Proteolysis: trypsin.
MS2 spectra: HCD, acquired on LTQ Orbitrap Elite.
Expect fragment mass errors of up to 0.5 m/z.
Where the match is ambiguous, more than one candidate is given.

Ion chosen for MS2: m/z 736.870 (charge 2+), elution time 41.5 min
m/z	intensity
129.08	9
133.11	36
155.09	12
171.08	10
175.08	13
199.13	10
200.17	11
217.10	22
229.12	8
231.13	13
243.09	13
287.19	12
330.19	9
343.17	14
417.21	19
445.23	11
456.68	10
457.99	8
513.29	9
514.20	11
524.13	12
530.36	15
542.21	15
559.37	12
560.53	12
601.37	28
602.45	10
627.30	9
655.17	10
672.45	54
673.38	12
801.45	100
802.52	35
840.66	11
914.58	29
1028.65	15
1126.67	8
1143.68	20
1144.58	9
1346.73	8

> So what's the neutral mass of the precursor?
1471.725 Da, i.e. (m/z − 1.00728) × 2.

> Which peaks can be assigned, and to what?
- 801.45: y7+
- 672.45: y6+
- 802.52: y7+ iso1
- 914.58: y8+
- 601.37: y5+
- 217.10: b2+
- 1143.68: y10+
- 417.21: y3+ or a4+
- 530.36: y4+
- 542.21: b5-NH3+
- 1028.65: y9+
- 175.08: y1+
- 673.38: y6+ iso1
- 559.37: b5+
- 445.23: b4+
- 199.13: b2-H2O+
- 602.45: y5+ iso1
- 330.19: b3+
- 513.29: y4-NH3+
- 1144.58: y10+ iso1
- 1126.67: y10-NH3+
- 457.99: y8++

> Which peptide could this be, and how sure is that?
TDLDNIEAAINQR [0.99]

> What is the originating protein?
peptidylprolyl isomerase (Ccel_3089, B8I055, Ruminiclostridium cellulolyticum), residues 121 to 133.

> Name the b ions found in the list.
b2, b3, b4 and b5.

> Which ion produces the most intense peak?
That peak, m/z 801.45, is y7+: the last 7 residues (EAAINQR), charge 1+.